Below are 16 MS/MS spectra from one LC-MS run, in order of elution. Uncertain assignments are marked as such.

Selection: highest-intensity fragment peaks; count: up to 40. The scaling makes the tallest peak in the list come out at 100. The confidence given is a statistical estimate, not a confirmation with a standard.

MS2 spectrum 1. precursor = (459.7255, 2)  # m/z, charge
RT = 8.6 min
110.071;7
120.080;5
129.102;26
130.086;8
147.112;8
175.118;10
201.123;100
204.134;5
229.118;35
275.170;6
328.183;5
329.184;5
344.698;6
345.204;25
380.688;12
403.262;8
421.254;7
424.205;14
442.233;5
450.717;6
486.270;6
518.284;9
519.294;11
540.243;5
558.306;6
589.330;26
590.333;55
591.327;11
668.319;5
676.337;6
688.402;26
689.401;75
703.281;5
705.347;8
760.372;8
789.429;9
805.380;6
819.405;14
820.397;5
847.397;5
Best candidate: ASSDHFVR (0.90)
Modified residues: none
Formula: C39H59N13O13
Monoisotopic mass: 917.4355 Da
Precursor error: +1.0 ppm
Organism: Cellulophaga lytica
Order taken from the database: S3-D4, F6-V7
Identified fragments: y7(2+) at 424.21, y6(2+) at 380.69, y1 at 175.12, y6 at 760.37, y3 at 421.25, imm. H at 110.07, y4 at 558.31, precursor-H2O(2+) at 450.72, imm. F at 120.08, y7 at 847.40
Probable second peptide in the scan: DIVADKAGK, 2+, precursor 458.76. Ions: y1 at 147.11, y2 at 204.13, b2 at 229.12, y3 at 275.17, b3 at 328.18, y4 at 403.26, y6 at 589.33

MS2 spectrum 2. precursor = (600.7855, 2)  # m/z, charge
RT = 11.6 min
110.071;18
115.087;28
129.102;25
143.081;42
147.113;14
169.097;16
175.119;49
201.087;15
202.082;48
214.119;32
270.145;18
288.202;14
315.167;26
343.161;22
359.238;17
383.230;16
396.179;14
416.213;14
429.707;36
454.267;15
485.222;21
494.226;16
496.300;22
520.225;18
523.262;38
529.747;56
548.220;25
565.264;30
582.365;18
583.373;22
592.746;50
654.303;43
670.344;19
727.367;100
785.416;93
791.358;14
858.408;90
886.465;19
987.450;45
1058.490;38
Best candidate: AAAEMGC[+71.0371]HAIR (0.90)
Organism: Cellulophaga lytica
Identified fragments: y6 at 727.37, y7 at 858.41, y9(2+) at 529.75, y1 at 175.12, y8 at 987.45, b2 at 143.08, y9 at 1058.49, y7(2+) at 429.71, b3 at 214.12, y10(2+) at 565.26, a2 at 115.09, a4 at 315.17, y4 at 496.30, b4 at 343.16, y8-H2O(2+) at 485.22, y5 at 670.34, imm. H at 110.07, y3 at 359.24, y8(2+) at 494.23, internal-AE at 201.09, y2 at 288.20

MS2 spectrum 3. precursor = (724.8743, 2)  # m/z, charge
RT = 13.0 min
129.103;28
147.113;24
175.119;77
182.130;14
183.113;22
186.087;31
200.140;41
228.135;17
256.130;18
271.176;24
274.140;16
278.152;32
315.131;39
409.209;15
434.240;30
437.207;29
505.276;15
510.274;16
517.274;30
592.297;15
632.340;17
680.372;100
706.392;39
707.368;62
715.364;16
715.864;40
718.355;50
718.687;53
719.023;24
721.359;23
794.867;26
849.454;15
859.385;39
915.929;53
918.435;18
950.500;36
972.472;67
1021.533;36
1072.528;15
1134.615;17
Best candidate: GQELATKSQEVMK (0.99)
Modified residues: none
Formula: C60H105N17O22S
Monoisotopic mass: 1447.7341 Da
Precursor error: -0.0 ppm
Organism: Cellulophaga lytica
Order taken from the database: G1-Q2, S8-E10
Identified fragments: precursor-H2O(2+) at 715.86, b3 at 315.13, y9 at 1021.53, y8 at 950.50, y2 at 278.15, b2 at 186.09, y1-H2O at 129.10, y1 at 147.11, y6 at 721.36, y11(2+) at 632.34, y10 at 1134.62, b10 at 1072.53, y7 at 849.45

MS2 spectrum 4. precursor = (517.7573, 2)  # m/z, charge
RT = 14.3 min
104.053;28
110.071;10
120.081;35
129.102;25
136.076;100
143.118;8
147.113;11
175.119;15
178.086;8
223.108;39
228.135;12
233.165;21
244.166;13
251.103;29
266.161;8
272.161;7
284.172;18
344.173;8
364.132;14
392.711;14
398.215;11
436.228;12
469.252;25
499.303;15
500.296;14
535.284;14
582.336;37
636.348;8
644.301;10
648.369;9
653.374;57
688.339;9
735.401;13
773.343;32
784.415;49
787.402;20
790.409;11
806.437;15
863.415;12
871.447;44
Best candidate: YSMALANHK (0.99)
Modified residues: none
Formula: C45H71N13O13S
Monoisotopic mass: 1033.5015 Da
Precursor error: -1.4 ppm
Organism: Cellulophaga lytica
Order taken from the database: none
Identified fragments: imm. Y at 136.08, y6 at 653.37, y7 at 784.42, y8 at 871.45, a2 at 223.11, y5 at 582.34, b2 at 251.10, imm. M at 104.05, y4 at 469.25, y1-H2O at 129.10, y2 at 284.17, b3-H2O at 364.13, y7(2+) at 392.71, y8(2+) at 436.23, y3 at 398.22, y1 at 147.11, imm. H at 110.07, y6-NH3 at 636.35, y2-H2O at 266.16
Probable second peptide in the scan: LNASIATTSR, 2+, precursor 517.29. Ions: y1 at 175.12, b2 at 228.14, y5 at 535.28, y6 at 648.37, y7 at 735.40, y8 at 806.44

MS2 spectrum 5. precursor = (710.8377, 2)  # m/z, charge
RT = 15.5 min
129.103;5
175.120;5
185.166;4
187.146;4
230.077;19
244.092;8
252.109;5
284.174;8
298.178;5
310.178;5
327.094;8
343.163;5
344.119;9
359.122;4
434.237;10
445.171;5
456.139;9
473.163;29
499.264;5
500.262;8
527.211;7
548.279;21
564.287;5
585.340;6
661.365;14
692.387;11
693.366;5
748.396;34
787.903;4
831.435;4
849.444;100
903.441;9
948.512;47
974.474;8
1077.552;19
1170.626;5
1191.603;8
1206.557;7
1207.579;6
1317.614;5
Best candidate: NDNEVTSLNGTTR (0.99)
Modified residues: none
Formula: C55H93N19O25
Monoisotopic mass: 1419.6590 Da
Precursor error: +1.3 ppm
Organism: Cellulophaga lytica
Order taken from the database: N1-D2, G10-T12
Identified fragments: y8 at 849.44, y9 at 948.51, y7 at 748.40, b4 at 473.16, y5 at 548.28, b2 at 230.08, y10 at 1077.55, y6 at 661.37, y4 at 434.24, b3 at 344.12, b4-NH3 at 456.14, y11 at 1191.60, internal-NE at 244.09, b3-NH3 at 327.09, a4 at 445.17, internal-NEV at 343.16, y1 at 175.12, y8-H2O at 831.44, internal-DNE at 359.12

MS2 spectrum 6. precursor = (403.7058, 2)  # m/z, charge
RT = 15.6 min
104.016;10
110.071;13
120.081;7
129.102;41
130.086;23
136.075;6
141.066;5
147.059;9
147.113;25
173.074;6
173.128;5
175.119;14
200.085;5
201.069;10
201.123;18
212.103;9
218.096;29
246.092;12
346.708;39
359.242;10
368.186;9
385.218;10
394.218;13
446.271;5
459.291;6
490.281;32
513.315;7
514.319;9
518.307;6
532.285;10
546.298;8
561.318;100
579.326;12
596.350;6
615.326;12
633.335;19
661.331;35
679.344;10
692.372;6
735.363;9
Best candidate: AC[+71.0371]AMALR (0.90)
Organism: Cellulophaga lytica
Identified fragments: y5 at 561.32, y4 at 490.28, a2 at 218.10, y1 at 175.12, b2 at 246.09, y3 at 359.24, y6(2+) at 368.19, y6 at 735.36

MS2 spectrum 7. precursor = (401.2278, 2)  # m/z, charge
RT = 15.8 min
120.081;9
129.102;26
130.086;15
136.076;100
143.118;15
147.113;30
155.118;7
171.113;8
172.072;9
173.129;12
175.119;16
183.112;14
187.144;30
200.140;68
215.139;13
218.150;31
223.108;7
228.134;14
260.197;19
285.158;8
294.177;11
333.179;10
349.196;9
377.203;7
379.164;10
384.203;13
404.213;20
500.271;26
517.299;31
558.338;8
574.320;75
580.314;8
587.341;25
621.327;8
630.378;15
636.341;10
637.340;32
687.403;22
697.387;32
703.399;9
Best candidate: NLGIADAK (0.98)
Modified residues: none
Formula: C34H60N10O12
Monoisotopic mass: 800.4392 Da
Precursor error: +2.3 ppm
Organism: Cellulophaga lytica
Order taken from the database: none
Identified fragments: y6 at 574.32, a2 at 200.14, y2 at 218.15, y5 at 517.30, y1 at 147.11, y1-H2O at 129.10, y5-NH3 at 500.27, y7 at 687.40, y4 at 404.21, y1-NH3 at 130.09, internal-LG-CO at 143.12, b2 at 228.13, y3 at 333.18, internal-LG at 171.11, b3 at 285.16

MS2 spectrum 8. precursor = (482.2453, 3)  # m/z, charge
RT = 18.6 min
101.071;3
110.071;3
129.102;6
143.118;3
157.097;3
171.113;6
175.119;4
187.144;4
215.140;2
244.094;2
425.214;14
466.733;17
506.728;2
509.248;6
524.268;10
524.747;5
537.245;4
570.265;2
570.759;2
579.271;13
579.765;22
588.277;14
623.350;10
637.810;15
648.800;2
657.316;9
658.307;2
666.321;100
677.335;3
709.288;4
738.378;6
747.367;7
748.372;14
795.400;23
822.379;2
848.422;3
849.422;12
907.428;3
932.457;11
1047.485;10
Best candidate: IGVQDHGDVVSYR (0.99)
Modified residues: none
Formula: C62H97N19O21
Monoisotopic mass: 1443.7106 Da
Precursor error: +2.4 ppm
Organism: Cellulophaga lytica
Order taken from the database: S11-Y12
Identified fragments: y12(2+) at 666.32, y7 at 795.40, y10-NH3(2+) at 579.77, y8(2+) at 466.73, y11(2+) at 637.81, y3 at 425.21, y10(2+) at 588.28, y10-H2O(2+) at 579.27, y8 at 932.46, y9 at 1047.49, y5 at 623.35, y12-H2O(2+) at 657.32, internal-GV-CO at 129.10, b2 at 171.11, y6 at 738.38, y1 at 175.12, imm. H at 110.07, a2 at 143.12, imm. Q at 101.07, internal-GV at 157.10, b8 at 822.38, internal-QD at 244.09

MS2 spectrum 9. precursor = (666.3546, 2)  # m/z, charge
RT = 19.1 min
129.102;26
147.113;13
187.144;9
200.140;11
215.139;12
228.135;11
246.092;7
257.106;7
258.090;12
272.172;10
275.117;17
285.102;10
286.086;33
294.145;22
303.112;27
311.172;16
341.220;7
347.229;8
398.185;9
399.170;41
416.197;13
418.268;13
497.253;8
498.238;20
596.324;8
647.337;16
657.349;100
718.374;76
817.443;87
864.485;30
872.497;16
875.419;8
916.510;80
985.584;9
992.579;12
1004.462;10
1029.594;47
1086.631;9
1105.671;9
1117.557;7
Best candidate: QC[+71.0371]IVVANDATVK (0.90)
Organism: Cellulophaga lytica
Identified fragments: precursor-H2O(2+) at 657.35, y8 at 817.44, y9 at 916.51, y7 at 718.37, y10 at 1029.59, b3-NH3 at 399.17, b2-NH3 at 286.09, b2 at 303.11, y1-H2O at 129.10, b4-NH3 at 498.24, a2 at 275.12, y6 at 647.34, b3 at 416.20, y1 at 147.11, y4 at 418.27, b2-H2O at 285.10, b3-H2O at 398.19, y3 at 347.23, b5-H2O at 596.32, b4-H2O at 497.25

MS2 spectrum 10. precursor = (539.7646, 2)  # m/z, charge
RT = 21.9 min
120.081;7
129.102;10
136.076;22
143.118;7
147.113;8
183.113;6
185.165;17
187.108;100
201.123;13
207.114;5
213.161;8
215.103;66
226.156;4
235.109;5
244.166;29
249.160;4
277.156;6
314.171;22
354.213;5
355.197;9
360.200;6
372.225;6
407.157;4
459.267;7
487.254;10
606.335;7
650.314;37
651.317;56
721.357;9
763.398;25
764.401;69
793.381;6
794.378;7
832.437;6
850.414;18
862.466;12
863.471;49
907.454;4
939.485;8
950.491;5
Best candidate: EVEDFVNAR (0.90)
Modified residues: none
Formula: C46H71N13O17
Monoisotopic mass: 1077.5091 Da
Precursor error: +5.1 ppm
Organism: Cellulophaga lytica
Order taken from the database: E1-V2, N7-R9
Identified fragments: y7 at 850.41, a2 at 201.12, y6 at 721.36, y5 at 606.34, imm. F at 120.08, y4 at 459.27, y3 at 360.20
Probable second peptide in the scan: DVVLYDQPK, 2+, precursor 538.79. Ions: y1 at 147.11, b2 at 215.10, y2 at 244.17, b3 at 314.17, y3 at 372.23, y4 at 487.25, y5 at 650.31, y6 at 763.40, y7 at 862.47

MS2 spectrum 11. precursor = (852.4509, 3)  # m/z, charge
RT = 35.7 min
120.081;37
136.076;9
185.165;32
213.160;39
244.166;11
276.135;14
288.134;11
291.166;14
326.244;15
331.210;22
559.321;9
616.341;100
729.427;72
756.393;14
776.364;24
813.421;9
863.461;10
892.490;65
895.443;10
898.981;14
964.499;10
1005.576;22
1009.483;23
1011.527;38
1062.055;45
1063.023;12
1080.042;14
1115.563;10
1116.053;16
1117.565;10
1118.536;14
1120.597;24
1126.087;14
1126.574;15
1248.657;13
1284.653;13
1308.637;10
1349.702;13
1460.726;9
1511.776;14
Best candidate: LVLAGC[+71.0371]MATIGAVSNSDHQLLVSGK (0.90)
Organism: Cellulophaga lytica
Identified fragments: b2 at 213.16, a2 at 185.17, b3 at 326.24, y3 at 291.17, y21(2+) at 1080.04, y15(2+) at 756.39, y18(2+) at 898.98, y15 at 1511.78, y12 at 1284.65, y17(2+) at 863.46, y19(2+) at 964.50
Probable second peptide in the scan: ASFQTGFRNPTTQDLYIGLDVGR, 3+, precursor 852.77. Ions: y3 at 331.21, y5 at 559.32, y6 at 616.34, y7 at 729.43, y8 at 892.49, b8 at 895.44, y9 at 1005.58, b9 at 1009.48, y10 at 1120.60, y11 at 1248.66, b12 at 1308.64, y12 at 1349.70

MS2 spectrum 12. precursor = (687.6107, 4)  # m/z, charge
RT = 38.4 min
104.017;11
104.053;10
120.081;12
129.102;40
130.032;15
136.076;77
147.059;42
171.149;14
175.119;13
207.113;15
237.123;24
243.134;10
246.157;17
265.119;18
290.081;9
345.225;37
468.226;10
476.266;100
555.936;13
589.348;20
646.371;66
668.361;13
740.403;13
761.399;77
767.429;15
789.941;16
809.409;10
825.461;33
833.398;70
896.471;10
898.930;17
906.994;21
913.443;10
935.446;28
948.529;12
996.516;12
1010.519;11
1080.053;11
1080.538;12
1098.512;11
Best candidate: IEKPEAVENIDKIVAYC[+71.0371]DGLMVAR (0.90)
Organism: Cellulophaga lytica
Identified fragments: y4 at 476.27, y7 at 761.40, imm. Y at 136.08, y6 at 646.37, y3 at 345.23, b15(2+) at 825.46, y8 at 935.45, b16(2+) at 906.99, y5 at 589.35, y2 at 246.16, b14(2+) at 789.94, b7 at 767.43, b13(2+) at 740.40, b6 at 668.36, y1 at 175.12, b9 at 1010.52, y9 at 1098.51, imm. M at 104.05, b8 at 896.47, b2 at 243.13, y8(2+) at 468.23, internal-C[+71.0371]D at 290.08

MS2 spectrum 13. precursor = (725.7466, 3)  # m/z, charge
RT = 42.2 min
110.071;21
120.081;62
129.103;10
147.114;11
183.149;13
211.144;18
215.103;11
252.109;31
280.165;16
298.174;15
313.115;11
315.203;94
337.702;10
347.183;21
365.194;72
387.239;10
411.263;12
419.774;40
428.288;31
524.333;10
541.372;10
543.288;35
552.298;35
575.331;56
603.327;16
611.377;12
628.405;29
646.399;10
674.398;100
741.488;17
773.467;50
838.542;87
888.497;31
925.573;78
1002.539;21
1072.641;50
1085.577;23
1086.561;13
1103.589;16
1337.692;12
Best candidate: HNIPLVVDNTFSPLSILPAK (0.99)
Modified residues: none
Formula: C101H163N25O28
Monoisotopic mass: 2174.2099 Da
Precursor error: +3.7 ppm
Organism: Cellulophaga lytica
Order taken from the database: H1-N2, P4-L5, P18-A19
Identified fragments: b6 at 674.40, y3 at 315.20, y8 at 838.54, y9 at 925.57, b3 at 365.19, imm. F at 120.08, b5 at 575.33, b7 at 773.47, y10 at 1072.64, y8(2+) at 419.77, b10(2+) at 552.30, b10-H2O(2+) at 543.29, y4 at 428.29, b2 at 252.11, b8 at 888.50, y6 at 628.41, b10-H2O at 1085.58, b3-H2O at 347.18, imm. H at 110.07, b9 at 1002.54, internal-IP at 211.14, y7 at 741.49, b10 at 1103.59, y3-NH3 at 298.17, internal-IP-CO at 183.15, b10-NH3 at 1086.56, b12 at 1337.69, y6-NH3 at 611.38, y4-NH3 at 411.26, y1 at 147.11, internal-VD at 215.10, y1-H2O at 129.10, b7(2+) at 387.24, b6(2+) at 337.70, y5 at 541.37

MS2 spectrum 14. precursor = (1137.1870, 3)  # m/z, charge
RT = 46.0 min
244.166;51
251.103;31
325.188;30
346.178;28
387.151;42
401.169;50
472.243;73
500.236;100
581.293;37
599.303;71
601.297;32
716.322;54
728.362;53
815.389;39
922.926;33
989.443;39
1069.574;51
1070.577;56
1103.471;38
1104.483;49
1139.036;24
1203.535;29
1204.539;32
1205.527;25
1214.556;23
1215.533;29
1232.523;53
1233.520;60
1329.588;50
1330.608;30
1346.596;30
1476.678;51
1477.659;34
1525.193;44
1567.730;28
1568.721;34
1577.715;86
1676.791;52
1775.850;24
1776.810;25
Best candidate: YSIPFFMHPVSEMPLNC[+71.0371]LENC[+71.0371]VDENNPK (0.90)
Organism: Cellulophaga lytica
Identified fragments: y10 iso1 at 1233.52, y6 at 716.32, y10 at 1232.52, y2 at 244.17, y9 iso1 at 1104.48, y7 at 815.39, y8 at 989.44, y9 at 1103.47, y5 at 601.30, b2 at 251.10, internal-PLN at 325.19, b3-H2O at 346.18
Probable second peptide in the scan: VDDGIVVTFDENSGVFFDTAK, 2+, precursor 1138.04. Ions: b4 at 387.15, b5 at 500.24, y5 at 581.29, b6 at 599.30, y6 at 728.36, y14 at 1577.72, y15 at 1676.79, y16 at 1775.85

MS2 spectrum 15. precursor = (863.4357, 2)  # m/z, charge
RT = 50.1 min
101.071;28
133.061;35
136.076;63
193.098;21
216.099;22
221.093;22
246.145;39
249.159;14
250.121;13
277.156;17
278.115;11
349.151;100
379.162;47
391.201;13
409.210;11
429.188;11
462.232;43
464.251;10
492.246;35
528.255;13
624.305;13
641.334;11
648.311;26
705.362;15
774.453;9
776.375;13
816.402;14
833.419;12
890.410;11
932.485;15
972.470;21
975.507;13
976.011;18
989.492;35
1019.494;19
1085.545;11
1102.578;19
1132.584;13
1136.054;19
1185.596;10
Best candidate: GYQIWQNVITNYIN (0.99)
Modified residues: none
Formula: C80H116N20O23
Monoisotopic mass: 1724.8522 Da
Precursor error: +2.7 ppm
Organism: Cellulophaga lytica
Order taken from the database: G1-Y2, T10-N11
Identified fragments: b3 at 349.15, imm. Y at 136.08, internal-TNY at 379.16, b4 at 462.23, y2 at 246.15, internal-ITNY at 492.25, y1 at 133.06, b8 at 989.49, imm. Q at 101.07, b5 at 648.31, b2 at 221.09, internal-TN at 216.10, b8-NH3 at 972.47, a2 at 193.10, b9 at 1102.58, internal-YI at 277.16, y8-H2O at 932.49, internal-YI-CO at 249.16, y5 at 624.31, internal-WQNV at 528.26, b6 at 776.38, internal-NY-CO at 250.12, y3-H2O at 391.20, b7 at 890.41, internal-NY at 278.12, internal-WQN at 429.19, b9-NH3 at 1085.55, y3 at 409.21, b10-H2O at 1185.60

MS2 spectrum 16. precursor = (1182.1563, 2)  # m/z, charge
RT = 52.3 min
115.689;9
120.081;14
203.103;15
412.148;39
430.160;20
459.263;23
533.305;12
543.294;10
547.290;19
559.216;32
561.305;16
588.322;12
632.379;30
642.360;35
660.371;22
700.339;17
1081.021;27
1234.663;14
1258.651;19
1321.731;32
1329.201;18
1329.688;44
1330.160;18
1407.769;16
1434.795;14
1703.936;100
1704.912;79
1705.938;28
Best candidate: GIGLGYVPTALSSAGTEIFIQIR (0.60)
Identified fragments: y16 at 1703.94, b7-H2O at 642.36, a7 at 632.38, b7 at 660.37, b6 at 561.31, imm. F at 120.08, y13 at 1434.80, a6 at 533.31, b6-H2O at 543.29

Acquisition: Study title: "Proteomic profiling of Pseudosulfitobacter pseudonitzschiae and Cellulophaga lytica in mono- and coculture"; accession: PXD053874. The study covers Cellulophaga lytica and Pseudosulfitobacter pseudonitzschiae. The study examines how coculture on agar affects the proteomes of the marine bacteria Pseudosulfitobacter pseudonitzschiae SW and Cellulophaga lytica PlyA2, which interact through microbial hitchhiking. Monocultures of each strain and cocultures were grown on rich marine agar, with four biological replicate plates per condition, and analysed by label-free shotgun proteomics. Sample details: material: cells from agar colonies; medium: RMAR agar (1.2% agar). Peptides were generated by digestion with trypsin. Spectra were acquired by HCD fragmentation; the instrument was Orbitrap Exploris 480.